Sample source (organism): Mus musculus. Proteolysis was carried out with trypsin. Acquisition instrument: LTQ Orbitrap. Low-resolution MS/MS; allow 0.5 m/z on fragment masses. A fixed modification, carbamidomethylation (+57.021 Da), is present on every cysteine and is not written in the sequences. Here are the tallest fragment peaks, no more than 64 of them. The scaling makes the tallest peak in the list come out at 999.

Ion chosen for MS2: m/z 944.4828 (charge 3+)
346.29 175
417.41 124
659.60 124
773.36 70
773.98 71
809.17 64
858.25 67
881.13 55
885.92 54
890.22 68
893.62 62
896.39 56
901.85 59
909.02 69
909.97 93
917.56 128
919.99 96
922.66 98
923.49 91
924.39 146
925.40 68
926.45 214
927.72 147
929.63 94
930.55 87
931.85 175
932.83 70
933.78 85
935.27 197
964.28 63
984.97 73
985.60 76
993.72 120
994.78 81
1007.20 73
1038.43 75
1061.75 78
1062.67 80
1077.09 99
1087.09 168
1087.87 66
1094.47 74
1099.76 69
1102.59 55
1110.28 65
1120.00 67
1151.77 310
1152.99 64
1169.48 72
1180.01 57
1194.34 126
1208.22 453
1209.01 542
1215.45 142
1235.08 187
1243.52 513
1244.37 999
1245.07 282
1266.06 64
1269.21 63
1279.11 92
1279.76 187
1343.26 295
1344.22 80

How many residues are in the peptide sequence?
It has 25 residues.

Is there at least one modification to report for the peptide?
Yes, it carries oxidation on M8.

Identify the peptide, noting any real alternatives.
HVLVEYPM(+15.99)ALSFAAAQELWELAAQK (confident)

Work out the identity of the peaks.
346.29 (y3); 417.41 (y4); 659.60 (y6); 809.17 (b15^2+); 924.39 (y17^2+); 985.60 (b8); 1087.09 (b19^2+); 1151.77 (b20^2+); 1169.48 (b10); 1208.22 (b21^2+); 1243.52 (b22^2+); 1279.11 (b23^2+); 1343.26 (b24^2+)

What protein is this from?
Biliverdin reductase A (Blvra, Q9CY64), residues 92 to 116.

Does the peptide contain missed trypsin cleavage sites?
No, none.

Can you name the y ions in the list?
y3, y4, y6 and y17.